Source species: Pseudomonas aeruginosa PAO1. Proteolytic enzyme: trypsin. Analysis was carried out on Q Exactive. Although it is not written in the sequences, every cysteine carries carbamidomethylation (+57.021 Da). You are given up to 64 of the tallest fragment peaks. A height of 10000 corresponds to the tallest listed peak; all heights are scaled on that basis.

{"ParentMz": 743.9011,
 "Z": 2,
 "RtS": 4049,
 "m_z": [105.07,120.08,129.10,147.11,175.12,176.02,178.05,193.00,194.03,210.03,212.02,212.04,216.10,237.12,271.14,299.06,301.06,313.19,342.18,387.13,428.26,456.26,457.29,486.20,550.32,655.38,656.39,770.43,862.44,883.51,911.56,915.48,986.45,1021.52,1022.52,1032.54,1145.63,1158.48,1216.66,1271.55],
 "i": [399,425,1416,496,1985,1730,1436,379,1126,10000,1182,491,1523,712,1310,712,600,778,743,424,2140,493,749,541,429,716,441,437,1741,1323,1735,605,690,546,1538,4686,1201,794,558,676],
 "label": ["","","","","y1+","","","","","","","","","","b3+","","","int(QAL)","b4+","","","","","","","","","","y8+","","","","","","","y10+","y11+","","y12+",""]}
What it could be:
- AAQALGLSQSAVSQR (prob. 0.90)
Modifications: none; Molecular formula: C61H107N21O22; Calculated monoisotopic mass: 1485.7900 Da; Mass error: -1.6 ppm; Share of listed intensity explained: 26%; Bonds covered: 5 of 14; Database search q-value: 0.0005; From protein: HTH-type transcriptional regulator ArgP (argP, Q9HW38); Residues: 24-38; Protein's organism: Pseudomonas aeruginosa; Precursor neutral mass: 1485.788 Da; Order not fixed by the main ion series: A1-Q3, G6-L7, S8-Q14